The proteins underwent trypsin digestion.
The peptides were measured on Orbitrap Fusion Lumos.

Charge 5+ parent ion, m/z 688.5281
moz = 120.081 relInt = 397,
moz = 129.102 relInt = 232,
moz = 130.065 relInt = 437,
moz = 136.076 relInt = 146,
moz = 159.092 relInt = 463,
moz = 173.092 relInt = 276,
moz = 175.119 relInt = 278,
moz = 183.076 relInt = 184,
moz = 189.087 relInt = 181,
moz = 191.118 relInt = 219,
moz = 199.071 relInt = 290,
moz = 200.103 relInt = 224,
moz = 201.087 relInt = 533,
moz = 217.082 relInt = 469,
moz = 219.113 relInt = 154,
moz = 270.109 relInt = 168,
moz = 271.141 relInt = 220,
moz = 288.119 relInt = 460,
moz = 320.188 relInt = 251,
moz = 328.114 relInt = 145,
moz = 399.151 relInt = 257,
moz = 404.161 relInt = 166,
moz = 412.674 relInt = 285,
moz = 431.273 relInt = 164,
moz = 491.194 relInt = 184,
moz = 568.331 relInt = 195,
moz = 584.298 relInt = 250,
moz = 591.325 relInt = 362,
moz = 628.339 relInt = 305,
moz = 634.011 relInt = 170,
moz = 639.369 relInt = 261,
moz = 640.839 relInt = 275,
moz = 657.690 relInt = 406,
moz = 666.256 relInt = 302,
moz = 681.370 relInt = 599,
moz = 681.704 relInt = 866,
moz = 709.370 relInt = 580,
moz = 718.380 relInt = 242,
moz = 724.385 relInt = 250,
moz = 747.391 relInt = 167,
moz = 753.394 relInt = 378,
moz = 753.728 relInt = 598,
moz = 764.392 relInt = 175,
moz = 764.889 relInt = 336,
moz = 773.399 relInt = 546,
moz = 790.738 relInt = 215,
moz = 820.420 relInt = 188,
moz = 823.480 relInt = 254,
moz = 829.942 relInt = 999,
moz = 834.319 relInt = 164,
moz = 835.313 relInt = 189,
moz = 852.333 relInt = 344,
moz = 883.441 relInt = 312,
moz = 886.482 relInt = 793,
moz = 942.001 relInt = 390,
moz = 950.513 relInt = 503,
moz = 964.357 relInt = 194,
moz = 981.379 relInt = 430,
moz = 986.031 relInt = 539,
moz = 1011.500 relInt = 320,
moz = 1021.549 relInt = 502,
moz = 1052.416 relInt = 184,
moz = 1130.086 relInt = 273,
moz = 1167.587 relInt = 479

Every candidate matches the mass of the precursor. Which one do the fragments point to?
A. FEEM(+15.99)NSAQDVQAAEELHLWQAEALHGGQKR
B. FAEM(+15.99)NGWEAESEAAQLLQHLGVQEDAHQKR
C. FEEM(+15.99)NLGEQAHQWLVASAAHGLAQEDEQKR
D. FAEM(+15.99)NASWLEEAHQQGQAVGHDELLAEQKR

B fits best. How many b and y ions does each candidate match? 3 for A, 28 for B, 2 for C and 3 for D.

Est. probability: 99%
Peak annotations:
120.08	imm F
159.09	imm W
173.09	internal-AE-CO
175.12	y1
183.08	internal-AE-H2O
189.09	internal-ES-CO
191.12	a2
199.07	internal-ES-H2O
200.10	internal-AQ
201.09	internal-AE
217.08	internal-ES
219.11	b2
270.11	internal-AES-H2O
271.14	internal-AAQ
288.12	internal-AES
320.19	y5²⁺
431.27	y3
568.33	y4
584.30	y10²⁺
591.33	y15³⁺
634.01	y16³⁺
639.37	y5
640.84	y11²⁺
657.69	y17³⁺
666.26	b6
681.37	y18³⁺
681.70	y18³⁺ iso1
709.37	y12²⁺
724.39	y19³⁺
753.39	y20³⁺
753.73	y20³⁺ iso1
764.39	y13-H2O²⁺
764.89	y13-NH3²⁺
773.40	y13²⁺
829.94	y14²⁺
834.32	b7-H2O
835.31	b7-NH3
852.33	b7
883.44	y7
886.48	y15²⁺
942.00	y16-NH3²⁺
950.51	y16²⁺
964.36	b8-NH3
981.38	b8
986.03	y17²⁺
1011.50	y8
1021.55	y18²⁺
1052.42	b9
1167.59	y10